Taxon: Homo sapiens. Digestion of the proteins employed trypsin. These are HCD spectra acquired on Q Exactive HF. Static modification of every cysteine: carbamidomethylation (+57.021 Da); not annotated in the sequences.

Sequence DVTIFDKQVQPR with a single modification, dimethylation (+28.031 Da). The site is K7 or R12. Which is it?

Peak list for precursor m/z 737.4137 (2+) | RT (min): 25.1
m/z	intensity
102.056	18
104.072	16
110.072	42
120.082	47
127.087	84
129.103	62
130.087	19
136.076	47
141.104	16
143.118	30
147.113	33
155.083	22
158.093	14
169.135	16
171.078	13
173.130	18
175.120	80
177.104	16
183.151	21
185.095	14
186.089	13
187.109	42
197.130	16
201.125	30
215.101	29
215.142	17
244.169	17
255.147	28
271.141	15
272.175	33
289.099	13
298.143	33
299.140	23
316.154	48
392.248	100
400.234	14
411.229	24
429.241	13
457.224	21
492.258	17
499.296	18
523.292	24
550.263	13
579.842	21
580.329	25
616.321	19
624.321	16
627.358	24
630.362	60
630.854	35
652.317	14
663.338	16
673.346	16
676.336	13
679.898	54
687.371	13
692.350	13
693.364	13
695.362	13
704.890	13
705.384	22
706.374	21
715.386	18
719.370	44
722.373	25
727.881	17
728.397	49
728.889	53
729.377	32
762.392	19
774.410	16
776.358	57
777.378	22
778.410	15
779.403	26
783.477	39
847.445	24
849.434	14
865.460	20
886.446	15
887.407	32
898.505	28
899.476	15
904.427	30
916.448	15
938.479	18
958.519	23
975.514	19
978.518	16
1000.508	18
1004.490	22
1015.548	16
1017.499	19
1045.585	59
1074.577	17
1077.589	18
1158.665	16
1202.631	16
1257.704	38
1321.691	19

y1+ at 175.120, y2+ at 272.175 and y5+ at 627.358 will fit K7 but will not fit R12. The modification is on K7: DVTIFDK(+28.03)QVQPR.

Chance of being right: 0.90
Fragment ions: 392.248 y6++; 175.120 y1+; 630.362 y10++; 1045.585 y8+; 679.898 y11++; 728.889 parent-NH3++; 728.397 parent-H2O++; 316.154 b3+; 120.082 imm. F; 187.109 a2+; 783.477 y6+; 272.175 y2+; 298.143 b3-H2O+; 215.101 b2+; 255.147 y2-NH3+; 898.505 y7+; 627.358 y5+; 847.445 b7+; 523.292 y8++; 411.229 b4-H2O+; 579.842 y9++; 975.514 b8+; 499.296 y4+; 1074.577 b9+; 1202.631 b10+; 1158.665 y9+; 400.234 y3+; 158.093 y1-NH3+; 429.241 b4+